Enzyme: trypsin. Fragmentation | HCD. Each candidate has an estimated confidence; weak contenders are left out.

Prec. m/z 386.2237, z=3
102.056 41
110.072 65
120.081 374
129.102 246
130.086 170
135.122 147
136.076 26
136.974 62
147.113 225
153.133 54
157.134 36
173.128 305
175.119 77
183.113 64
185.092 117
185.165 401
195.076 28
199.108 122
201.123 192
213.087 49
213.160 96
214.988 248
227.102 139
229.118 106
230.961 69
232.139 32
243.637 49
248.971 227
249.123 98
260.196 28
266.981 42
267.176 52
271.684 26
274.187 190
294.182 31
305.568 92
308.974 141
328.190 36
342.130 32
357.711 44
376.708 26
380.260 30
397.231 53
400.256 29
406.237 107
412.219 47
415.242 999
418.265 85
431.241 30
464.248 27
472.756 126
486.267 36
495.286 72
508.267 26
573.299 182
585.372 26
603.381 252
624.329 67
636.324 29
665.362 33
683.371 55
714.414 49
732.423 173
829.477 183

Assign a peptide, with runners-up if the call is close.
VLDPEGKGTIK [almost certain, 99%]

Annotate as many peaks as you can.
imm E (102.056), y1-H2O (129.102), y1-NH3 (130.086), y1 (147.113), internal DP-CO (185.092), a2 (185.165), internal PE-CO (199.108), y4-NH3^2 (201.123), internal DP (213.087), b2 (213.160), internal PE (227.102), internal LD (229.118), y2 (260.196), b3 (328.190), internal DPE (342.130), y7-H2O^2 (357.711), y4-H2O (400.256), y8-H2O^2 (406.237), internal PEGK (412.219), y8^2 (415.242), y4 (418.265), y9^2 (472.756), y6-H2O (585.372), y6 (603.381), y7-H2O (714.414), y7 (732.423), y8 (829.477)

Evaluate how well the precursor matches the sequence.
The expected m/z is 386.2239, making the error -0.6 ppm.

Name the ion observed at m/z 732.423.
The m/z 732.423 peak is y7, meaning the last 7 residues (EGKGTIK), charge 1+.